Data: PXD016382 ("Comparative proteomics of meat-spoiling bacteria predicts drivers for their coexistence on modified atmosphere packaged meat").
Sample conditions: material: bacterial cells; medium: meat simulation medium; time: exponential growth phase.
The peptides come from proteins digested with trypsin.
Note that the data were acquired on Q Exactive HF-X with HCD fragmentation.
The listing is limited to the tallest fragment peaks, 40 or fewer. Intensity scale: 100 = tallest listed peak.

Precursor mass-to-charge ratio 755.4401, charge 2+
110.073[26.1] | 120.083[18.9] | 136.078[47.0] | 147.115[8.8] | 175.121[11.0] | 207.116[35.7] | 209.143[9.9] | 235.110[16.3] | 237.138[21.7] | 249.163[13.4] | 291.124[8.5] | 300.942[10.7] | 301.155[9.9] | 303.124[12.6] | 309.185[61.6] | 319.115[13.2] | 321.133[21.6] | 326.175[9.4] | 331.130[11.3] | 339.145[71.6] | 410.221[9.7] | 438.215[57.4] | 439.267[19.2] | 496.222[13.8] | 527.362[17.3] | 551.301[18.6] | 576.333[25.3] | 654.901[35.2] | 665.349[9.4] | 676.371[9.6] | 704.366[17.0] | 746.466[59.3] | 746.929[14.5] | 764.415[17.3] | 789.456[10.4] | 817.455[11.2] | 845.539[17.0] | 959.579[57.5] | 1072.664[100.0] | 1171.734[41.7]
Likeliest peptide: NSHVINVPVVIYR (prob. 0.99)
Monoisotopic mass: 1508.8463 Da | Backbone bonds with an ion: 7 of 12 | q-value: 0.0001 | Protein: Cytochrome B (KIJ07_03215, A0ABS7V287) | Location: 496-508 | Organism: Leuconostoc gelidum | Neutral mass: 1508.866 Da
Assigned peaks: Imm-H = 110.073, Imm-Y = 136.078, y1 = 175.121, internal-HV-CO = 209.143, internal-HV = 237.138, b3-H2O = 321.133, b3 = 339.145, a4 = 410.221, b4 = 438.215, b5 = 551.301, y11++ = 654.901, b6 = 665.349, y6 = 746.466, precursor-NH3++ = 746.929, b7 = 764.415, y7 = 845.539, y8 = 959.579, y9 = 1072.664, y10 = 1171.734